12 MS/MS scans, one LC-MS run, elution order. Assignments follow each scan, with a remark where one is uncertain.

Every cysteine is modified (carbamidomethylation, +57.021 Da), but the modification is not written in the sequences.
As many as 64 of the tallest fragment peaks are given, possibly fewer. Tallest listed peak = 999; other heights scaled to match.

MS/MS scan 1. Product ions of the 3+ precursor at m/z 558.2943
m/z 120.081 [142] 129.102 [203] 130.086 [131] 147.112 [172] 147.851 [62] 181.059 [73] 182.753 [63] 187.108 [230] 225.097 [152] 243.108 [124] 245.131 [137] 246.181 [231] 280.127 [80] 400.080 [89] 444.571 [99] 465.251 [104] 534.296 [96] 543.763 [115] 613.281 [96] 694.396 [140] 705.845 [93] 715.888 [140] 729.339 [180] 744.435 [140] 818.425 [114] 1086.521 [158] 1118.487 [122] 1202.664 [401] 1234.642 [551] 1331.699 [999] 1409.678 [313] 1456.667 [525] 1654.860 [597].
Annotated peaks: 147.112 y1 +K, 246.181 y2 +V, 1234.642 y11, 1331.699 y12 +P, 444.571 y12+++, 715.888 y13++ +V, 243.108 b2 +QN, 129.102 y1-H2O, 130.086 y1-NH3, 225.097 b2-H2O, 1409.678 b13-H2O, 705.845 b13-NH3++, 120.081 imm F
Possible identities:
1. QNVPSFRPGDTVEVK [0.90]
Cleavages seen: 5 of 14 | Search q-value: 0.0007

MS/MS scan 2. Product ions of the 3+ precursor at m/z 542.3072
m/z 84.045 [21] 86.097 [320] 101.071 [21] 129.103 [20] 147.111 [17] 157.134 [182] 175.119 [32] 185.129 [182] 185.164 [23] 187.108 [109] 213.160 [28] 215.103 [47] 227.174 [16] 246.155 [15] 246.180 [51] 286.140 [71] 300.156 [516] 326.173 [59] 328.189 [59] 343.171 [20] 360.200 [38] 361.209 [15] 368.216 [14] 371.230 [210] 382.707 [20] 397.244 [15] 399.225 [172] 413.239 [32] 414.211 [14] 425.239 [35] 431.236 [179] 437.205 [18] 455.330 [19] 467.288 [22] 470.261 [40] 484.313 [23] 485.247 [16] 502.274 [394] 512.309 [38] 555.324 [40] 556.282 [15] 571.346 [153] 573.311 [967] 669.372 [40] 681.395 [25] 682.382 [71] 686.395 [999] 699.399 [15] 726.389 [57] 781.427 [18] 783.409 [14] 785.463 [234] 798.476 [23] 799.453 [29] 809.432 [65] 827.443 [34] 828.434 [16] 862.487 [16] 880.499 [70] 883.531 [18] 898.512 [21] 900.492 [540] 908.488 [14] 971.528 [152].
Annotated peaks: 147.111 y1 +K, 246.180 y2 +V, 361.209 y3 +D, 571.346 y5 +PL, 699.399 y6 +Q, 798.476 y7 +V, 555.324 b5, 669.372 b6 +N, 726.389 b7 +G, 827.443 b8 +T, 129.103 y1-H2O, 681.395 y6-H2O, 682.382 y6-NH3, 470.261 y9-NH3++, 809.432 b8-H2O, 908.488 b9-H2O, 84.045 imm Q-NH3, 86.097 imm L/I, 101.071 imm Q
Possible identities:
1. GRILDNGTVQPLDVK [0.90]
Cleavages seen: 9 of 14 | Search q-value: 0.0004 | Source protein: Co-chaperonin GroES (groES, P0A1D5)
Likely also present: LADVLAAANAR (2+, m/z 542.81): 175.119 y1, 185.129 b2, 246.155 y2, 300.156 b3, 360.200 y3, 399.225 b4, 431.236 y4, 502.274 y5, 512.309 b5, 573.311 y6, 686.395 y7, 785.463 y8, 900.492 y9, 971.528 y10

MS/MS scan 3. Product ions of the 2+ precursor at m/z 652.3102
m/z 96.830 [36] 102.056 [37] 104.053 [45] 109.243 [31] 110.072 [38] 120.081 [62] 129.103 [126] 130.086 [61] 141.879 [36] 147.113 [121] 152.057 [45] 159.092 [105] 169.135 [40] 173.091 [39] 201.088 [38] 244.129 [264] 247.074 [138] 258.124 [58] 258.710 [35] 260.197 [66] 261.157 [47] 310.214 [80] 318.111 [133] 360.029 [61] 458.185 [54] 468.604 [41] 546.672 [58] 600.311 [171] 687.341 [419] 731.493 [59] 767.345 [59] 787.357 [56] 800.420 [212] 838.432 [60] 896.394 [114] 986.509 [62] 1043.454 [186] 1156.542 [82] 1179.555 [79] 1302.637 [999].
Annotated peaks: 147.113 y1 +K, 261.157 y2 +N, 600.311 y6, 687.341 y7 +S, 800.420 y8 +L, 986.509 y9 +W, 247.074 b2 +MD, 318.111 b3 +A, 1043.454 b10, 129.103 y1-H2O, 130.086 y1-NH3, 244.129 y2-NH3, 258.124 int(AW), 104.053 imm M, 159.092 imm W
Possible identities:
1. MDAWLSGPNANK [0.99]
Cleavages seen: 7 of 11 | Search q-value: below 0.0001

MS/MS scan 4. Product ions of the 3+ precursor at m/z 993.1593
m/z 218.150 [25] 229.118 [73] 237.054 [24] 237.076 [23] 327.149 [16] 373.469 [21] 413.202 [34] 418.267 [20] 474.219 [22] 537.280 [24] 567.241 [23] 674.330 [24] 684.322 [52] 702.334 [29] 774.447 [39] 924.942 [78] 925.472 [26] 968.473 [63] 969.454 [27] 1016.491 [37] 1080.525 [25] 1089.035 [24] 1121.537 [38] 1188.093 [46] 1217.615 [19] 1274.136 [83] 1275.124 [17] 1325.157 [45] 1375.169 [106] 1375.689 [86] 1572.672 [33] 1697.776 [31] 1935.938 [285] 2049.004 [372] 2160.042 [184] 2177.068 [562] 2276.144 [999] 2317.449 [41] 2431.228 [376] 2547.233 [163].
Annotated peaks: 218.150 y2 +AK, 418.267 y4 +SI, 774.447 y7 +RAE, 924.942 y17++, 1935.938 y18 +S, 968.473 y18++, 2049.004 y19 +L, 2177.068 y20 +Q, 1089.035 y20++, 2276.144 y21 +V, 1188.093 y22++ +V, 2547.233 y24 +DG, 1274.136 y24++, 1375.169 y26++ +TT, 229.118 b2 +VE, 702.334 b7, 1016.491 y19-NH3++, 2160.042 y20-NH3, 1080.525 y20-NH3++, 413.202 b4-H2O, 684.322 b7-H2O
Possible identities:
1. VETTDGVVQLSGTVETQEQSDRAESIAK [0.90]
Cleavages seen: 11 of 27 | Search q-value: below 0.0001

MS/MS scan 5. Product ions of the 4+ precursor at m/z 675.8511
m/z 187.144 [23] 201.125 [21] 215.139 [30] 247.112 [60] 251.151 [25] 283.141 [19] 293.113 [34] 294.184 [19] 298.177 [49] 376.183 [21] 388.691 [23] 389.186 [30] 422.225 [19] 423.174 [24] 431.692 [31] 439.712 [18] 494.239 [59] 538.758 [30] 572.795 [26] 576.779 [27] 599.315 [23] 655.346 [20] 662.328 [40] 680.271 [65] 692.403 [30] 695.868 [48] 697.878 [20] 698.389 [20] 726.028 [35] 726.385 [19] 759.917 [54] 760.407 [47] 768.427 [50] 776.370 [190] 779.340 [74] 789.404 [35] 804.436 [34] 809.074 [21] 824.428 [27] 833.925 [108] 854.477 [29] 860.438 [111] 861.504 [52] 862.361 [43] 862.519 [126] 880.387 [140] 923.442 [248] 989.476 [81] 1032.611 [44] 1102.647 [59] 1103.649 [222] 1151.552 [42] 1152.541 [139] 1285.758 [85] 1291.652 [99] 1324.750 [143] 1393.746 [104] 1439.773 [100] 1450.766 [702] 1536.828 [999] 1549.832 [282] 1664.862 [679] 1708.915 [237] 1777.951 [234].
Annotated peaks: 294.184 y2 +FK, 1393.746 y13, 1450.766 y14 +G, 1549.832 y15 +V, 1664.862 y16 +D, 1777.951 y17 +L, 251.151 b2 +LH, 494.239 b5 +GGE, 662.328 b7 +PA, 776.370 b8 +N, 388.691 b8++, 923.442 b9 +F, 1151.552 b11 +LD, 824.428 y16-NH3++, 201.125 int(VT), 283.141 int(PAN)
Possible identities:
1. LHGGEPANFLDVGGGATKERVTEAFK [0.90]
Cleavages seen: 10 of 25 | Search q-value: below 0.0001

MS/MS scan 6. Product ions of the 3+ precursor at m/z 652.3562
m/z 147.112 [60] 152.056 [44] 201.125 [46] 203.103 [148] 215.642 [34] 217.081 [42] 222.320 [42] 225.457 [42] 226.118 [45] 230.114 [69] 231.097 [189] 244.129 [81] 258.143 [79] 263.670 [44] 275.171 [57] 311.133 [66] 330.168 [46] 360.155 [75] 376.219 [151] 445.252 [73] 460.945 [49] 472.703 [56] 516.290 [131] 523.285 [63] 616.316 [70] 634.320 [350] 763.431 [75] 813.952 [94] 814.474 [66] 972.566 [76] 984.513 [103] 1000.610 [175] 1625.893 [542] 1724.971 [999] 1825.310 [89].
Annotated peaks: 445.252 y5, 516.290 y6 +A, 984.513 y10, 1625.893 y16, 1724.971 y17 +V, 231.097 b2 +TE, 330.168 b3 +V, 203.103 a2, 201.125 int(VT)
Possible identities:
1. TEVTALRVTPEEIAAAGAR [0.90]
Cleavages seen: 5 of 18 | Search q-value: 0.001

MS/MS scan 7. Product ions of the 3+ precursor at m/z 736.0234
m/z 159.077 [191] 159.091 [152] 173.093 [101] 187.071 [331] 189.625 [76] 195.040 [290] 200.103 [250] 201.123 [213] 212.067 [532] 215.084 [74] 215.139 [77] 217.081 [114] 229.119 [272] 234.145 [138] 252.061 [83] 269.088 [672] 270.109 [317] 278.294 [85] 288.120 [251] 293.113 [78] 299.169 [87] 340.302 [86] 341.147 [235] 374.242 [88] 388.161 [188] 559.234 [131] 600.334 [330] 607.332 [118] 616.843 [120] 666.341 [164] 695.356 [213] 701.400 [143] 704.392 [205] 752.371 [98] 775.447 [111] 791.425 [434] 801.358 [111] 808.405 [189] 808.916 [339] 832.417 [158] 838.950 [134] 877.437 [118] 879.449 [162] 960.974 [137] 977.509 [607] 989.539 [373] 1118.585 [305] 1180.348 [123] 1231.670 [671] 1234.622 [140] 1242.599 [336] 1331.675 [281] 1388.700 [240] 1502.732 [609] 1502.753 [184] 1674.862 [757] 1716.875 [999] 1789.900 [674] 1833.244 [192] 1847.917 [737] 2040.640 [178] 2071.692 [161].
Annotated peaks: 234.145 y2 +SK, 704.392 y6, 791.425 y7 +S, 977.509 y8 +W, 1234.622 y10 +WA, 1331.675 y11 +P, 666.341 y11++, 1388.700 y12 +G, 1502.732 y13 +N, 808.405 y14++ +I, 1716.875 y15 +T, 1847.917 y16 +M, 187.071 b2 +GE, 288.120 b3 +T, 270.109 b3-H2O, 341.147 b4-H2O, 159.077 a2, 388.161 int(WSN), 159.091 imm W
Possible identities:
1. GETAMTINGPWAWSNIDKSK [0.99]
Cleavages seen: 13 of 19 | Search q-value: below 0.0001

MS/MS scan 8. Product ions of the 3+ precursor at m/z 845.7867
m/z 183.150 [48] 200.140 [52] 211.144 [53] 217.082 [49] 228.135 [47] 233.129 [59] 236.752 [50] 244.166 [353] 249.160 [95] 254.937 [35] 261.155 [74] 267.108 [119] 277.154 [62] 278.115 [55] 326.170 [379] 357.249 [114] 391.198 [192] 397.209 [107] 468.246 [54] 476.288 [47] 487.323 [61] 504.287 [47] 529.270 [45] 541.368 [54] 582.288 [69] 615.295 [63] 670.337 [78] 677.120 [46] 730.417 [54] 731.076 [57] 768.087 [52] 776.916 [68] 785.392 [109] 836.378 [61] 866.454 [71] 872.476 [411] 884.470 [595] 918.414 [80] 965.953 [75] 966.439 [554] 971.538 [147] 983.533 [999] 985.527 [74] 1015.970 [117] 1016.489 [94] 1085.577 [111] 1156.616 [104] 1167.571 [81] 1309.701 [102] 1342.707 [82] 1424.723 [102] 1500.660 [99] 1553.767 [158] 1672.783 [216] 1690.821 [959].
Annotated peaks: 244.166 y2 +PK, 357.249 y3 +I, 541.368 y5 +AI, 872.476 y8 +DTD, 971.538 y9 +V, 1085.577 y10 +N, 1156.616 y11 +A, 1342.707 y13 +DA, 776.916 y15++ +PL, 615.295 b5, 785.392 b7 +GL, 884.470 b8 +V, 983.533 b9 +V, 866.454 b8-H2O, 183.150 int(PL-CO), 211.144 int(PL), 217.082 int(DT), 326.170 int(PLD), 397.209 int(PLDA), 468.246 int(PLDAA), 582.288 int(PLDAAN)
Possible identities:
1. FTQHTGLVVPLDAANVDTDAIIPK [0.99]
Cleavages seen: 12 of 23 | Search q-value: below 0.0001

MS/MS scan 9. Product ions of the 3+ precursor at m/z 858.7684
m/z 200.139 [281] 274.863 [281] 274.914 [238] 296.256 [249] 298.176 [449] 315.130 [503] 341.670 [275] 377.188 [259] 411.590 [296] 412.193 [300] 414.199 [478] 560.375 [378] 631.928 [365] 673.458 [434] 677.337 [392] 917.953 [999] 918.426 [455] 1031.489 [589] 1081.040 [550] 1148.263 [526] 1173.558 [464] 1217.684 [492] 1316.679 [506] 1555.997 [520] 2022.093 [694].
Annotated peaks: 560.375 y5, 673.458 y6 +L, 917.953 y16++, 1081.040 y19++ +VNI, 315.130 b3 +GEQ, 414.199 b4 +V
Possible identities:
1. GEQVVNIGSQDMNDEVWLTLAKK [0.60]

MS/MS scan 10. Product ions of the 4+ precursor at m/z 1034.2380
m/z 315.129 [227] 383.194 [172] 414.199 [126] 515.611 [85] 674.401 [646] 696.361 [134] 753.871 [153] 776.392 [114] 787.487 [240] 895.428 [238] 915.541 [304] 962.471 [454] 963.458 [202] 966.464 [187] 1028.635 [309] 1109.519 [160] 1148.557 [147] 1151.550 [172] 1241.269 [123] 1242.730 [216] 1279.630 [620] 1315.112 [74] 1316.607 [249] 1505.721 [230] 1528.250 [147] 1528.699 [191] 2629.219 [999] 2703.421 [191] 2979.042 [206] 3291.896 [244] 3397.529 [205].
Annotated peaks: 776.392 y8, 962.471 y10 +GE, 1148.557 y12 +SV, 1505.721 y15 +PPY, 1316.607 y35+++, 315.129 b3 +DAQ, 414.199 b4 +V, 2629.219 b22, 1315.112 b22++, 1528.699 b26-NH3++
Possible identities:
1. DAQVLDELMGERTDSFLFHYNFPPYSVGETGMVGSPK [0.60]

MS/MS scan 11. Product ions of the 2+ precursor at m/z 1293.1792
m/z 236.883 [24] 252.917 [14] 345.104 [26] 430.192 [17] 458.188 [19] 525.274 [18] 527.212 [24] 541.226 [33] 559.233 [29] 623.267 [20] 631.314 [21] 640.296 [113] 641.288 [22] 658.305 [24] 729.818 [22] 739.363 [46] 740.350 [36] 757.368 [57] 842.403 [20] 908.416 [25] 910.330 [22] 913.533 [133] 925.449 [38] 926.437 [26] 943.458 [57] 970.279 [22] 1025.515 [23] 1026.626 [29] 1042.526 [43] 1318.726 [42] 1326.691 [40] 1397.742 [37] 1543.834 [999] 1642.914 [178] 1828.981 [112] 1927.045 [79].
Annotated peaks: 913.533 y9, 1026.626 y10 +L, 1318.726 y12 +YE, 1543.834 y15 +PGA, 1642.914 y16 +V, 1828.981 y17 +W, 345.104 b3 +DDN, 458.188 b4 +I, 559.233 b5 +T, 658.305 b6 +V, 757.368 b7 +V, 943.458 b8 +W, 1042.526 b9 +V, 541.226 b5-H2O, 640.296 b6-H2O, 739.363 b7-H2O, 740.350 b7-NH3, 925.449 b8-H2O, 926.437 b8-NH3, 430.192 a4
Possible identities:
1. DDNITVVWVPGAYELPLATEALAK [0.90]
Cleavages seen: 10 of 23 | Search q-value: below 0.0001

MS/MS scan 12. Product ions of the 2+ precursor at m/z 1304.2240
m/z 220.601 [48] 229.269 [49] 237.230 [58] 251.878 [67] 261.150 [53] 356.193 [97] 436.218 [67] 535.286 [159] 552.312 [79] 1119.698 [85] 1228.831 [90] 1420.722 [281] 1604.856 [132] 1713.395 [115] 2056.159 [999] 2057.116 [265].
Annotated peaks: 1420.722 y14, 1604.856 y16 +AI, 2056.159 y20, 356.193 b4, 552.312 b6 +PV, 436.218 b5-NH3, 535.286 b6-NH3
Possible identities:
1. LGANPVPLQLAIGAEEGFTGVVDLVK [0.60]

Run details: The sample analysed here came from Salmonella enterica subsp. enterica serovar Typhimurium str. 14028S. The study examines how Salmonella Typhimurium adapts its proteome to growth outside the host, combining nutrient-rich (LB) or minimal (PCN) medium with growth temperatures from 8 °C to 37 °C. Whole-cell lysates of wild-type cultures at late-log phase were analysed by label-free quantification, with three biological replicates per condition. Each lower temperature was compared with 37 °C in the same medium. Late-log cells lysed in 9.3 M urea; DTT reduction, iodoacetamide alkylation, LysC/trypsin digestion; nano-LC on PepMap C18 (50 cm, 180 min gradient) with Q Exactive Plus, data-dependent MS/MS, label-free quantification. Sample conditions: strain: 14028s (NCTC 12023); genotype: wild type; material: whole cell lysate; treatment: growth temperature 20 °C; medium: LB medium. Cleaved with trypsin.